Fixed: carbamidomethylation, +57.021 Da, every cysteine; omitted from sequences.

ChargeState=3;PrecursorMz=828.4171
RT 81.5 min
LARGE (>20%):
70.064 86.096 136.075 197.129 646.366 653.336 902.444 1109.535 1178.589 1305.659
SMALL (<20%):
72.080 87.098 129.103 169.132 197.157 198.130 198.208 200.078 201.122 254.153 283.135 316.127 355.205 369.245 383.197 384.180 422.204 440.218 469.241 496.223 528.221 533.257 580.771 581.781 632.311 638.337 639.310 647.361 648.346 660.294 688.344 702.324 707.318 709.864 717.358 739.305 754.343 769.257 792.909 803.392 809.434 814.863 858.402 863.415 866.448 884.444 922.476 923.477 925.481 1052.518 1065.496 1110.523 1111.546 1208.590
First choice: KLDETDTVYIPVGEGGYPQFVR
Certainty: almost certain, 99%
Formula: C113H171N27O36; Error: -3.4 ppm; Bonds covered: 12 of 21; Protein: Membrane protease subunit, stomatin/prohibitin (hflC, I3R0Y1); Taxon: Haloferax mediterranei
Fragment annotation: imm. L/I 86.096, y12++ 653.336, imm. Y 136.075, b10+ 1178.589, imm. P 70.064, y5+ 646.366, y12+ 1305.659, y10+ 1109.535, int. PV 197.129, b8+ 902.444, b9+ 1065.496, imm. V 72.080, y13++ 709.864, int. PV-CO 169.132, y8+ 923.477, y9+ 1052.518, y11+ 1208.590, b9++ 533.257, b11++ 638.337, b7+ 803.392, y6+ 809.434, y7+ 866.448, imm. L/I iso1 87.098, b6+ 702.324, int. PV iso1 198.130, b8-H2O+ 884.444, int. TV 201.122

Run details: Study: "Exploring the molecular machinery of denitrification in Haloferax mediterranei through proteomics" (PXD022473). Source organism: Haloferax mediterranei ATCC 33500. Sample details: strain: R-4 (ATCC 33500); material: membrane fraction (detergent micelles); genotype: wild type; treatment: anaerobic with 50 mM nitrate (denitrifying); time: 6 days anaerobic incubation; medium: 20% salt water with 0.5% yeast extract; extract: Triton X-100 solubilised membrane proteins; method: reversed-phase peptide LC, positive ESI QTOF, Auto MS/MS. The enzyme used for digestion was trypsin. Frag. method: CID.